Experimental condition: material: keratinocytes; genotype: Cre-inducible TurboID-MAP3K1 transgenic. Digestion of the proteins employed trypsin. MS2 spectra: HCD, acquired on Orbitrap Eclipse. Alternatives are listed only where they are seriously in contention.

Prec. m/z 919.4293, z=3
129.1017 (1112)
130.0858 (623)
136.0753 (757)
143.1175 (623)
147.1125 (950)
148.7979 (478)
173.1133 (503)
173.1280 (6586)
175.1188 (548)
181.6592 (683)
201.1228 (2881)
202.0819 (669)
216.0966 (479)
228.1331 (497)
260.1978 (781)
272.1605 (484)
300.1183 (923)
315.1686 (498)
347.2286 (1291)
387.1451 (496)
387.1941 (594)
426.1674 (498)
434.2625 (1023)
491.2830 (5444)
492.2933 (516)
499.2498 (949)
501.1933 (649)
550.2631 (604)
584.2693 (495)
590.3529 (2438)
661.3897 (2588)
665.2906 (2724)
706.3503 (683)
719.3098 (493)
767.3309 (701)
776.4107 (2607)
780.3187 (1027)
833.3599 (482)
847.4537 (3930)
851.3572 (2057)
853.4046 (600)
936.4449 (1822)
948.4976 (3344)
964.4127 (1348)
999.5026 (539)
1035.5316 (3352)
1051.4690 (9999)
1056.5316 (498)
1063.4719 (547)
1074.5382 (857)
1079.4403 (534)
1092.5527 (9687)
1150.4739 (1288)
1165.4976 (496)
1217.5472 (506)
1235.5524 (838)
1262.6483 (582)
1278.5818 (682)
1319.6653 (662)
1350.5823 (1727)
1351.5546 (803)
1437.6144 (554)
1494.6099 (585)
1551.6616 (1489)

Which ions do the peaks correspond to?
y1+ +K = 147.1125 | y2+ +L = 260.1978 | y3+ +S = 347.2286 | y4+ +S = 434.2625 | y5+ +G = 491.2830 | y6+ +V = 590.3529 | y7+ +A = 661.3897 | y8+ +D = 776.4107 | y9+ +A = 847.4537 | y10+ +T = 948.4976 | y11+ +S = 1035.5316 | y12+ +G = 1092.5527 | y14+ +GL = 1262.6483 | y15+ +G = 1319.6653 | y19++ = 853.4046 | y26++ = 1278.5818 | b2+ +SL = 201.1228 | b3+ +A = 272.1605 | b4+ +D = 387.1941 | b6+ +YR = 706.3503 | b8+ +TE = 936.4449 | b9+ +D = 1051.4690 | b11+ +PS = 1235.5524 | b12+ +D = 1350.5823 | b13+ +S = 1437.6144 | b13++ = 719.3098 | b14+ +G = 1494.6099 | b15+ +G = 1551.6616 | y1-H2O+ = 129.1017 | y1-NH3+ = 130.0858 | y12-H2O+ = 1074.5382 | b11-H2O+ = 1217.5472 | b15-H2O++ = 767.3309 | a2+ = 173.1280 | internal SGG = 202.0819 | internal GGL = 228.1331 | internal DPS = 300.1183 | internal SGGL = 315.1686 | internal PSDSGG = 501.1933 | internal YRTE = 550.2631 | imm Y = 136.0753

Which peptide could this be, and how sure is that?
- SLADYRTEDPSDSGGLGSTADAVGSSLK (confidence 99%)

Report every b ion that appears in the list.
b2, b3, b4, b6, b8, b9, b11, b12, b13, b14 and b15.

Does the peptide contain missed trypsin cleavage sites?
1: after R6.

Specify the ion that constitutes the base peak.
The peak at m/z 1051.4690 is b9+: the first 9 residues (SLADYRTED), charge 1+.

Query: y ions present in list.
y1, y2, y3, y4, y5, y6, y7, y8, y9, y10, y11, y12, y14, y15, y19 and y26.